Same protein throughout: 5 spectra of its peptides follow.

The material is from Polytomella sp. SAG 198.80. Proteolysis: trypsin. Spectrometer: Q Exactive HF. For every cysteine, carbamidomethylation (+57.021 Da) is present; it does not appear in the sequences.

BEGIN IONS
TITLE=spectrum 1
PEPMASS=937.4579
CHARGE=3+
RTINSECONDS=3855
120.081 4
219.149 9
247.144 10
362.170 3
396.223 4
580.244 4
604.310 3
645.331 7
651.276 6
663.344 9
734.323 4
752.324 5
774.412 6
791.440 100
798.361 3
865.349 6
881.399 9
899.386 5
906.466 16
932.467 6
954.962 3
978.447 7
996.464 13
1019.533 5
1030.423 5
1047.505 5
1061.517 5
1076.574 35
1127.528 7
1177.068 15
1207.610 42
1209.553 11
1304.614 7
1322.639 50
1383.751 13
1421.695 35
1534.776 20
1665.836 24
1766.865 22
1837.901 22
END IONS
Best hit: VFFPYTM(ox)AATMLVDMGIDPYRIDK (99%)
Labelled peaks: y6 at 791.440, y11 at 1322.639, y10 at 1207.610, y9 at 1076.574, y12 at 1421.695, y14 at 1665.836, y16 at 1837.901, y15 at 1766.865, y13 at 1534.776, y7 at 906.466, b21-H2O++ at 1209.553, b2 at 247.144, a2 at 219.149, b10-H2O at 1127.528, y11-H2O at 1304.614, int. PYRID at 645.331, int. PYTM(ox)AA at 651.276, y6-NH3 at 774.412, y6++ at 396.223, imm. F at 120.081, int. PYTM(ox)A at 580.244, y10++ at 604.310, int. PYT at 362.170

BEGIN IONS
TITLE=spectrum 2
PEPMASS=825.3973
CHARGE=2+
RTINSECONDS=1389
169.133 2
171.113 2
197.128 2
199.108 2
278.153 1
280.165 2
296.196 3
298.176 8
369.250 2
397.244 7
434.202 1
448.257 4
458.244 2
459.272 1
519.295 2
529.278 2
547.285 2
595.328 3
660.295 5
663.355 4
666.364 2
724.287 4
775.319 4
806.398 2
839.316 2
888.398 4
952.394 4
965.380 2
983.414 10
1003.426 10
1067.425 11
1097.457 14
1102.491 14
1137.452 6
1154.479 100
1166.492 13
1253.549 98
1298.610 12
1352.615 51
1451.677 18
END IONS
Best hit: TPVVVGNCCGFAVNR (99%)
Labelled peaks: y10 at 1154.479, y11 at 1253.549, y12 at 1352.615, y13 at 1451.677, y9 at 1097.457, y8 at 983.414, b3 at 298.176, b4 at 397.244, y10-NH3 at 1137.452, y6 at 663.355, int. PVV at 296.196, int. PV at 197.128, a4 at 369.250, b2 at 199.108, b3-H2O at 280.165, a2 at 171.113, int. PV-CO at 169.133
Likely also present: VANPVVDLDGDEM(ox)TR, 2+, precursor 823.89. Ions: y6 at 724.287, y7 at 839.316, y9 at 1067.425, y10 at 1166.492

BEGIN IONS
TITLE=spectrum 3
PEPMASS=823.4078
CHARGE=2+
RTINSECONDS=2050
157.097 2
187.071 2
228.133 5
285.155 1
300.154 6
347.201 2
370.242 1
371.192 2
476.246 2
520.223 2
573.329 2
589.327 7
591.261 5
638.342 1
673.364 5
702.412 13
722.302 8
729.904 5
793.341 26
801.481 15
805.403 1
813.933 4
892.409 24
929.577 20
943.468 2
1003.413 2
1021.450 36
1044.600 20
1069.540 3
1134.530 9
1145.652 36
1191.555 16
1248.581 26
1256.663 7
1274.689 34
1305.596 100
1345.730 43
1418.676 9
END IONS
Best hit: GVALGGGLEVAMACNAR (99%)
Labelled peaks: y13 at 1305.596, y9 at 1021.450, y7 at 793.341, y12 at 1248.581, y8 at 892.409, y11 at 1191.555, y14 at 1418.676, y10 at 1134.530, y6 at 722.302, int. GLE at 300.154, y5 at 591.261, b3 at 228.133, y4 at 520.223, b2 at 157.097, int. LGGG at 285.155

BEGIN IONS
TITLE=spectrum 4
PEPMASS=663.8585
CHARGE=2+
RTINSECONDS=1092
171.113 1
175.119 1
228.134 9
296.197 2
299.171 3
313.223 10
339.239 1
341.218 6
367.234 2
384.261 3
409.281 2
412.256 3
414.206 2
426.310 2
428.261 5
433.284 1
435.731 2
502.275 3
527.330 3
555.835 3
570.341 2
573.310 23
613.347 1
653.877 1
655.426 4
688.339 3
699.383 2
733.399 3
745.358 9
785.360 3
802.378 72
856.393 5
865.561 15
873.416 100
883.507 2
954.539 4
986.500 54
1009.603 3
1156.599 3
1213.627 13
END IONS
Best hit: IGGLLAGGDAAQQR (99%)
Labelled peaks: y9 at 873.416, y8 at 802.378, y10 at 986.500, y5 at 573.310, y13 at 1213.627, a4 at 313.223, y7 at 745.358, b3 at 228.134, b4 at 341.218, y9-NH3 at 856.393, y6 at 688.339, y12 at 1156.599, y8-NH3 at 785.360, int. LAGG at 299.171, y4 at 502.275, y3-NH3 at 414.206, y1 at 175.119, b2 at 171.113

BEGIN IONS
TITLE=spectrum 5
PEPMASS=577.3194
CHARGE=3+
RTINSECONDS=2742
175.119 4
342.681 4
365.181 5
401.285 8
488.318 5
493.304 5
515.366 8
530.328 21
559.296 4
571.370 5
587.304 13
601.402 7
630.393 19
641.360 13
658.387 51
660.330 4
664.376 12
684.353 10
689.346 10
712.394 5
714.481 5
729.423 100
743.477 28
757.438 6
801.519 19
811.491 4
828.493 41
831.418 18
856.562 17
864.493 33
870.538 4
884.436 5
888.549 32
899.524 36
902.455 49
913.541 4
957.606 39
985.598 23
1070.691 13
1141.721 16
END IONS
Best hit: TDKLEPFAVAQEIIR (99%)
Labelled peaks: y6 at 729.423, y5 at 658.387, b8 at 902.455, y7 at 828.493, y8 at 899.524, y4 at 530.328, b7 at 831.418, b5 at 587.304, y5-NH3 at 641.360, b6 at 684.353, y3 at 401.285, y13++ at 757.438, b8-H2O at 884.436, y6-NH3 at 712.394, y1 at 175.119, b6++ at 342.681

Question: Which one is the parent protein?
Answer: 3-hydroxyacyl-CoA dehydrogenase (PPAR00522_LOCUS4198, A0A7S0UTE4, Polytomella parva).

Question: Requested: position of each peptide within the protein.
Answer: GVALGGGLEVAMACNAR (104-120), TDKLEPFAVAQEIIR (211-225), IGGLLAGGDAAQQR (430-443), TPVVVGNCCGFAVNR (485-499), VFFPYTMAATMLVDMGIDPYRIDK (500-523).

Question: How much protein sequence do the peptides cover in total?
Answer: 85 of 747 residues covered (11%).